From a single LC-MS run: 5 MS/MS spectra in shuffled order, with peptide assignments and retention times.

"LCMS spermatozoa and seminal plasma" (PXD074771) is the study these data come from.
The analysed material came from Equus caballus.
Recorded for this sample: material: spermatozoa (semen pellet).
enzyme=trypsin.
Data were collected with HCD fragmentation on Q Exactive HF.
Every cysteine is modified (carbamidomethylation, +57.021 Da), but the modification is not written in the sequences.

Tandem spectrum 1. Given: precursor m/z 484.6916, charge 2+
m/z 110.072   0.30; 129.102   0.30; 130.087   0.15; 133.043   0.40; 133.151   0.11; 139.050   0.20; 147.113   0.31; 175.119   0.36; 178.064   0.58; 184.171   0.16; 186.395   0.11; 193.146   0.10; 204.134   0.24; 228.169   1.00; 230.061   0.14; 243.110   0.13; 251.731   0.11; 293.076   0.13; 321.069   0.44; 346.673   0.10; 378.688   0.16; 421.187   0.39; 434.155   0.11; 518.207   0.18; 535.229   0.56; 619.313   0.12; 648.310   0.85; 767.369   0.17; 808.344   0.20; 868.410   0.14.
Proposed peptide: CCICGGNK
Match probability: 0.98
Lower-ranked matches: none in contention
Labelled peaks:
y1-18 129.102
y1-17 130.087
a1 133.043
y1 147.113
a2 293.076
b2 321.069
b3 434.155
y5-17 518.207
y5 535.229
y6 648.310
y7 808.344
Elution time: 9.4 minutes

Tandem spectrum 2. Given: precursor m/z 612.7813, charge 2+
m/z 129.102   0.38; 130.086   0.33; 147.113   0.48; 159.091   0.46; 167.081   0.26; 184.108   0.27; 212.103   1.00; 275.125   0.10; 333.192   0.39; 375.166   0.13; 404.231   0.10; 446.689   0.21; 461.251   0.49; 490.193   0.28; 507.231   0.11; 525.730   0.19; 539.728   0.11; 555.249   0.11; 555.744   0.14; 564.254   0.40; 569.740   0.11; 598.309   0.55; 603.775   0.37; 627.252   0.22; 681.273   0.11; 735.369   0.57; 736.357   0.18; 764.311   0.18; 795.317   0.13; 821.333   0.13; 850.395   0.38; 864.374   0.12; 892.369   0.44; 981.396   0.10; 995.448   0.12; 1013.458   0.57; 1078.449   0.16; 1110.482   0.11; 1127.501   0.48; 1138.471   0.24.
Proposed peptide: PNYDHHGAWK
Match probability: 0.99
Lower-ranked matches: none in contention
Labelled peaks:
y1-18 129.102
y1-17 130.086
y1 147.113
imm W 159.091
a2 184.108
b2 212.103
internal HH 275.125
y2 333.192
b3 375.166
y3 404.231
b8^2 446.689
y4 461.251
b4 490.193
y8^2 507.231
b9^2 539.728
y9-18^2 555.249
y9-17^2 555.744
y9^2 564.254
y5 598.309
prec-18^2 603.775
b5 627.252
y6 735.369
b6 764.311
b7 821.333
y7 850.395
a8 864.374
b8 892.369
y8-18 995.448
y8 1013.458
b9 1078.449
y9-17 1110.482
y9 1127.501
Elution time: 30.9 minutes

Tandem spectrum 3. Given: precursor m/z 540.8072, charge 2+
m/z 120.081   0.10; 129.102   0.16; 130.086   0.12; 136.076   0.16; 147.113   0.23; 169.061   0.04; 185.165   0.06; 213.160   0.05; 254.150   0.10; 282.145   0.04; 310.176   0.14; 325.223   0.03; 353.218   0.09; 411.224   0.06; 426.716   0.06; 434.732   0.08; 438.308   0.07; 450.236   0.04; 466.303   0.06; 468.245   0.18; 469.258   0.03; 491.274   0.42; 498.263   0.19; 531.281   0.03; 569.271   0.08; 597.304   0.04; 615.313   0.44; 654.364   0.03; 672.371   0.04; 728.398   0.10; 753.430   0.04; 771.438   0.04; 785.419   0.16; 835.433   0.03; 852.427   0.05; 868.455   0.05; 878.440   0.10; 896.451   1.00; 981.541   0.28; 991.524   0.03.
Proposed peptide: VLT[-18.0106]GIFGTYK
Match probability: 0.90
Lower-ranked matches: none in contention
Labelled peaks:
imm F 120.081
y1-18 129.102
y1-17 130.086
imm Y 136.076
y1 147.113
a2 185.165
b2 213.160
internal LT[-18.0106]G 254.150
y2 310.176
a4 325.223
b4 353.218
y3 411.224
y8^2 434.732
a5 438.308
y4-18 450.236
b5 466.303
y4 468.245
y9^2 491.274
y5-18 597.304
y5 615.313
y6 728.398
b8-18 753.430
b8 771.438
y7 785.419
y8 868.455
y9 981.541
Elution time: 36.1 minutes

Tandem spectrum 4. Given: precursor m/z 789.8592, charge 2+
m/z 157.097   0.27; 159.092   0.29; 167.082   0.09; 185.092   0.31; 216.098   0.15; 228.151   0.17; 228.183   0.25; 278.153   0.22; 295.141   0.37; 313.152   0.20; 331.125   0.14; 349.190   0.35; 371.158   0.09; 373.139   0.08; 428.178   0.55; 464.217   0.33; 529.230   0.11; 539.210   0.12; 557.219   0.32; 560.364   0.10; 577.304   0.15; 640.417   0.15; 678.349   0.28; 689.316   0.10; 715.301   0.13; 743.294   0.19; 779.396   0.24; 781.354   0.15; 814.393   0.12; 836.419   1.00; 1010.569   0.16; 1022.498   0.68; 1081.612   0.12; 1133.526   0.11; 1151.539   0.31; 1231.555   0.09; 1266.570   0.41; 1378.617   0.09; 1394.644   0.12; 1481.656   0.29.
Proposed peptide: PSQDEWGTTLDAMK
Match probability: 0.99
Lower-ranked matches: none in contention
Labelled peaks:
a2 157.097
imm W 159.092
b2-18 167.082
b2 185.092
internal SQ 216.098
y2 278.153
b3-18 295.141
b3 313.152
internal SQD 331.125
y3 349.190
internal QDE 373.139
b4 428.178
y4 464.217
b5-18 539.210
b5 557.219
y5 577.304
y6 678.349
a6 715.301
b6 743.294
y7 779.396
y8 836.419
y9 1022.498
y10-18 1133.526
y10 1151.539
y11 1266.570
y13 1481.656
Elution time: 35.6 minutes

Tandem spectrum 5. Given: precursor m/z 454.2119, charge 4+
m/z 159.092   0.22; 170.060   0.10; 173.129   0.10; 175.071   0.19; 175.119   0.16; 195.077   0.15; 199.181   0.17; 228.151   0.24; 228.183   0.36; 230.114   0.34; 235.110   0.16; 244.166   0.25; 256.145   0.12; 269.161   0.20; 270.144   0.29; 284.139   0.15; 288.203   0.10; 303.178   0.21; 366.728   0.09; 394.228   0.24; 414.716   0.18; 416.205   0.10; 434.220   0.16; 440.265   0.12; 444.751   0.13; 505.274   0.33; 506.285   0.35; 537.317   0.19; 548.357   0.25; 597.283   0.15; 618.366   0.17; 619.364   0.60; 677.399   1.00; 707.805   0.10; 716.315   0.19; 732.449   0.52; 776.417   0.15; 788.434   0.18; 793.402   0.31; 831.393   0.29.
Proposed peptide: PWVSDFNHPHYMAGR
Match probability: 0.99
Lower-ranked matches: none in contention
Labelled peaks:
imm W 159.092
y1 175.119
a2 256.145
b2 284.139
y3 303.178
y7^2 416.205
y4 434.220
y5 597.283
y12-17^2 707.805
y12^2 716.315
y7 831.393
Elution time: 29.8 minutes